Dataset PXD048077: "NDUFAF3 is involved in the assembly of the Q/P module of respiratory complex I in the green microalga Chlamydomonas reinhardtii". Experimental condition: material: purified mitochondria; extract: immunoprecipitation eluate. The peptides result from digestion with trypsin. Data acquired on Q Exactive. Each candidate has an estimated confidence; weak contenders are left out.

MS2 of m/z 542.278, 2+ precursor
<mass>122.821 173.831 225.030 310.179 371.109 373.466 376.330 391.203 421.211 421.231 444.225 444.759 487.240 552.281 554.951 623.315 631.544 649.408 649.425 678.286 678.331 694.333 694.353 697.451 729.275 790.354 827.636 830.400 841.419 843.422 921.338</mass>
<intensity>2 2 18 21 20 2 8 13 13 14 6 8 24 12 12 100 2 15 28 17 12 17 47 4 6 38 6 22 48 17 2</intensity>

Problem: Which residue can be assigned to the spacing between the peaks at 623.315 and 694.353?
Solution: Gap: 71.038 | Match: alanine (A) | Residue mass: 71.037

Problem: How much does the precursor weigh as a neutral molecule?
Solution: 1082.541 Da, which is the difference m/z − 1.00728 multiplied by 2.

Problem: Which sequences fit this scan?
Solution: ELFAANQYK, 99%

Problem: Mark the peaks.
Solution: 310.18 y2 +YK, 552.28 y4 +NQ, 623.32 y5 +A, 694.35 y6 +A, 841.42 y7 +F, 421.21 y7 2+

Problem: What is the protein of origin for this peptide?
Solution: Mitochondrial NADH:ubiquinone oxidoreductase 10 kDa subunit (CHLRE_13g571150v5, Q6QAY2), residues 78 to 86.

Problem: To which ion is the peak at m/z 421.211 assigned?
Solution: m/z 421.211: y7 2+, the last 7 residues (FAANQYK), charge 2+.

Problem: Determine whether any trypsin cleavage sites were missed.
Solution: Count: 0.